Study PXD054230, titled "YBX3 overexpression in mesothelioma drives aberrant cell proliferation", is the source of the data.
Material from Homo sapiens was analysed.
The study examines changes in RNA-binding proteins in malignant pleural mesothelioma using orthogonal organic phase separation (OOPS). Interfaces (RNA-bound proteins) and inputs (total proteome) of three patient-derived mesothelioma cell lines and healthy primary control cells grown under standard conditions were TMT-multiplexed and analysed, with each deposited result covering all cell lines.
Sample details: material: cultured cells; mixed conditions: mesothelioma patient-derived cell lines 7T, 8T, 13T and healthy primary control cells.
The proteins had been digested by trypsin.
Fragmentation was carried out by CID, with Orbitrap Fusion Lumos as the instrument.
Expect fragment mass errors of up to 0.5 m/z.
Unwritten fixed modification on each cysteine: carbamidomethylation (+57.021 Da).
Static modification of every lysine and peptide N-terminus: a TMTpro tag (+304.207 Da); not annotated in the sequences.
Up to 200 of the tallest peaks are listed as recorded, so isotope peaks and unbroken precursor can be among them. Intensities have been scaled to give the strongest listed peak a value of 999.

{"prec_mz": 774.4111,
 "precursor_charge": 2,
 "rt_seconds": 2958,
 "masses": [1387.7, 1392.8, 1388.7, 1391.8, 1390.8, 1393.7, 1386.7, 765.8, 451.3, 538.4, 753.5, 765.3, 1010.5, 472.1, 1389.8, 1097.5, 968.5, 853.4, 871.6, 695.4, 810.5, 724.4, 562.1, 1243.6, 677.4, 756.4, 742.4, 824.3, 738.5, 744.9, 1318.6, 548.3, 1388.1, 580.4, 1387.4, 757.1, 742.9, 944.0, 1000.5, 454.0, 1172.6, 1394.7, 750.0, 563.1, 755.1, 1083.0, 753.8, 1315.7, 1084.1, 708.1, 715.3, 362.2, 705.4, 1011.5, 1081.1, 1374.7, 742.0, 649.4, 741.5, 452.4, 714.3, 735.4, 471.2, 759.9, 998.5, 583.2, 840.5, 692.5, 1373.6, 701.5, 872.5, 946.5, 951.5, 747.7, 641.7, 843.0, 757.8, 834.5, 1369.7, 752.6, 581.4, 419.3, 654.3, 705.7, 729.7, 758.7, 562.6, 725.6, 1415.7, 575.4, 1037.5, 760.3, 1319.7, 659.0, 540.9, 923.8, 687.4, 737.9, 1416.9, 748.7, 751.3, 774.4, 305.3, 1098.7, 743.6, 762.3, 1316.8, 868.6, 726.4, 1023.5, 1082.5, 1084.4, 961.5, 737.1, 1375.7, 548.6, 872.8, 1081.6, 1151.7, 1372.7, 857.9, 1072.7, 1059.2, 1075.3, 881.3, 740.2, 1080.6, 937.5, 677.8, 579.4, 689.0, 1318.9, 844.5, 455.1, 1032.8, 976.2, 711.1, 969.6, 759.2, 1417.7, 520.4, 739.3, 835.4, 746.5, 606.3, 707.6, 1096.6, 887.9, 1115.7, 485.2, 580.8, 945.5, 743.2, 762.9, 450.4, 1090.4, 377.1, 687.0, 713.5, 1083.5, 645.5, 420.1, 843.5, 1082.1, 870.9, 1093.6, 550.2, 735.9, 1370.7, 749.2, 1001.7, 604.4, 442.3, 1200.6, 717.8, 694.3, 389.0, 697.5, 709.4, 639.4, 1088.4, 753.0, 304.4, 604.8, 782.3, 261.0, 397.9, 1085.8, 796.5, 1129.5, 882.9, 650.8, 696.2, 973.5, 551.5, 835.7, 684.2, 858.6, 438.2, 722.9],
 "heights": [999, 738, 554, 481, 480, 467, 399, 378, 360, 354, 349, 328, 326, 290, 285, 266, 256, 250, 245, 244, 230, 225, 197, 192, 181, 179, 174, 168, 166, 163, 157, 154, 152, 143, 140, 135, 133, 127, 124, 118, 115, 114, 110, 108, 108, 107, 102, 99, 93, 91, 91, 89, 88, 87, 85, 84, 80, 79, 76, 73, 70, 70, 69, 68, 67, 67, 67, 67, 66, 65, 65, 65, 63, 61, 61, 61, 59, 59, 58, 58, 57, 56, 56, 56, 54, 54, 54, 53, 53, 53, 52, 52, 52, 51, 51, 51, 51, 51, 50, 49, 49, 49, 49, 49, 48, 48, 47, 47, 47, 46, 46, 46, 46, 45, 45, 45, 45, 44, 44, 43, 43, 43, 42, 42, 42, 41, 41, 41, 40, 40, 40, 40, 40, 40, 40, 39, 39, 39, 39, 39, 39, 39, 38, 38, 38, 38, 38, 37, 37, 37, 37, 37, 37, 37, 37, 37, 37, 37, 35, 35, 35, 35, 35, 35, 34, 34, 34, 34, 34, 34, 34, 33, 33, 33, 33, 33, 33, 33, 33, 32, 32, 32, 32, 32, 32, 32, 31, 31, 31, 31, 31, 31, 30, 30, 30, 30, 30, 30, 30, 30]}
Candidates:
1. GGEEFGESK (prob. 0.99)
Theoretical neutral mass: 1546.8124 Da
Matched intensity: 18%
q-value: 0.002
Source protein: E3 ubiquitin-protein ligase RNF213 (RNF213, Q63HN8)
Position in protein: 404-412
Species: Homo sapiens
Order taken from the database: G6-E7
Peak assignments: b1 at 362.2, b2 at 419.3, y1 at 451.3, y1+i at 452.4, y2 at 538.4, b3 at 548.3, b4 at 677.4, y4 at 724.4, y4+i at 725.6, parent-18^2 at 765.8, b5 at 824.3, a6 or y5-18 at 853.4, y5 at 871.6, y5+i at 872.5, y6 at 1000.5, y6+i at 1001.7, b7 at 1010.5, b7+i at 1011.5, b8 at 1097.5, b8+i at 1098.7